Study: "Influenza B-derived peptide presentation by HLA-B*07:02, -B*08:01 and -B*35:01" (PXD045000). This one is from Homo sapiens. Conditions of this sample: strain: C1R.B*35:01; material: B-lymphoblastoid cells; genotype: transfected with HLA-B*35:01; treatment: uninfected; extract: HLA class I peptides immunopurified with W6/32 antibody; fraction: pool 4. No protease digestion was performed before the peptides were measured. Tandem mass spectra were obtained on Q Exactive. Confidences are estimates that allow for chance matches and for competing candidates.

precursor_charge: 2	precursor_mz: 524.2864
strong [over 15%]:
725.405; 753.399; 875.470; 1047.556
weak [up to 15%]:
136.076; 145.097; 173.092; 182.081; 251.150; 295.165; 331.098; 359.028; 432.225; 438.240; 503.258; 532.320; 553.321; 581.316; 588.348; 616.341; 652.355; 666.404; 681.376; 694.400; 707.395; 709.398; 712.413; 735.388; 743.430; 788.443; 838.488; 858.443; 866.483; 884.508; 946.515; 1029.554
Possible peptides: {"TASSRIHIY": 0.99}
Mods: none
Formula: C46H74N14O14
Error: +7.0 ppm
Bond coverage: 7 of 8
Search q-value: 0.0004
Species: Homo sapiens
Interpreted peaks:
mz,ion
136.076,imm(Y)
145.097,a2
173.092,b2
182.081,y1
251.150,internal-IH
295.165,y2
432.225,y3
438.240,y7++
503.258,b5
588.348,a6
616.341,b6
725.405,a7
735.388,b7-H2O
753.399,b7
788.443,y6
838.488,a8
858.443,y7-NH3
866.483,b8
875.470,y7
946.515,y8
1047.556,parent